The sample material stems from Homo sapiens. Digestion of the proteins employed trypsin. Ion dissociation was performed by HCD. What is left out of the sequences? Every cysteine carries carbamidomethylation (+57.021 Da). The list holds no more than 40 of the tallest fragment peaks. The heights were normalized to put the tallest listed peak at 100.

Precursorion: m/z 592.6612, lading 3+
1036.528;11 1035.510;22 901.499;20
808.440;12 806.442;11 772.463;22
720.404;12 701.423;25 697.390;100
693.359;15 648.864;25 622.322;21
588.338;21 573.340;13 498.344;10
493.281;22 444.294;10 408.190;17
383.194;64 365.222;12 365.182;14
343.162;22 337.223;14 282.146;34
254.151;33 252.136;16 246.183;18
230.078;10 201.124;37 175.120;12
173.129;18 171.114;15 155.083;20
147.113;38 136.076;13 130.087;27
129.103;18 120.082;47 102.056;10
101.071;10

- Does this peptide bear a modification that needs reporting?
  Yes, as follows: cyclisation to pyroglutamate on the N-terminus.

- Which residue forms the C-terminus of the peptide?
  Residue: lysine (K).

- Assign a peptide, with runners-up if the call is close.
  (-17.03)-QAVTPPGLQEAINDLVK
Conf.: 99%

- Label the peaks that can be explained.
  y13++ at 697.39; b4+ at 383.19; y1+ at 147.11; int. VT at 201.12; b3+ at 282.15; a3+ at 254.15; y1-NH3+ at 130.09; y12++ at 648.86; y6+ at 701.42; y7+ at 772.46; int. IND at 343.16; int. PPGLQ at 493.28; y5+ at 588.34; int. PPGLQE at 622.32; y8+ at 901.50; a2+ at 155.08; int. VT-CO at 173.13; y2+ at 246.18; y1-H2O+ at 129.10; int. PPG at 252.14; int. AV at 171.11; b4-H2O+ at 365.18; int. PPGL at 365.22; Imm-E at 102.06; int. ND at 230.08; Imm-Q at 101.07

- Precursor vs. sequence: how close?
  The calculated value is m/z 592.6561, and the resulting error is +8.6 ppm.

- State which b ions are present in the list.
  b3 and b4.